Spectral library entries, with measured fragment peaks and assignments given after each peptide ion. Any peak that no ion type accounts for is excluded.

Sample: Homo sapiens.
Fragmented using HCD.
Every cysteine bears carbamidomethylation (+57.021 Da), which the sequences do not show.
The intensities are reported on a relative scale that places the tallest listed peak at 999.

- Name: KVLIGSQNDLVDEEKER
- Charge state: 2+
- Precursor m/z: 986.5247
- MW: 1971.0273
175.121:180 "y1"
341.256:274 "b3"
432.255:247 "y3"
690.339:863 "y5"
805.367:223 "y6"
816.401:218 "y14 2+"
872.946:630 "y15 2+"
904.446:205 "y7"
977.515:336 "precursor-H2O 2+"
978.020:694 "precursor-NH3 2+"
1017.522:739 "y8"
1461.689:278 "y12"
1518.707:999 "y13"
1631.810:681 "y14"
Confidence in the match: 99%